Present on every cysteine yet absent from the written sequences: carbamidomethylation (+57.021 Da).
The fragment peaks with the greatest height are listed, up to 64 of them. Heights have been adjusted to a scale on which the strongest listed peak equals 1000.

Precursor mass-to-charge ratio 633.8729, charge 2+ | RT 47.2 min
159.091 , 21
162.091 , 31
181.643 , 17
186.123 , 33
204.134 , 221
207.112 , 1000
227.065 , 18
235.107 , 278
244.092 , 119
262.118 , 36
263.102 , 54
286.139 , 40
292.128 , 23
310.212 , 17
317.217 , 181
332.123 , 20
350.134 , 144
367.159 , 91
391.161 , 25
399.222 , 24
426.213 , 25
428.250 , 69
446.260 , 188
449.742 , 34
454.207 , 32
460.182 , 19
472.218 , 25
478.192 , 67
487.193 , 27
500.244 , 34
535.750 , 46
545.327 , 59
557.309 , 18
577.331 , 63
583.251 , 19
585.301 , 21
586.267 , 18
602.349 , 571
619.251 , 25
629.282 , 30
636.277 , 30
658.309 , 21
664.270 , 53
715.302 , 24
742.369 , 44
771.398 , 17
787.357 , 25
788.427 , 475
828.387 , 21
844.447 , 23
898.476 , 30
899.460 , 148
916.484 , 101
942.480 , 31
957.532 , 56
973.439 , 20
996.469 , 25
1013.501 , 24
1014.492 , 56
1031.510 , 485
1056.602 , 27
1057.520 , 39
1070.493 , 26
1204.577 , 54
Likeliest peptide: IPVLEQELVRA - 0.55
Matched peaks: 844.447 [y7+] | 957.532 [y8+ +L] | 1056.602 [y9+ +V] | 577.331 [y10++ +P] | 310.212 [b3+ +IPV]

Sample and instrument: Sample organism: Saccharomyces cerevisiae. The peptides come from proteins digested with trypsin. Spectra were recorded on Orbitrap Eclipse using HCD fragmentation.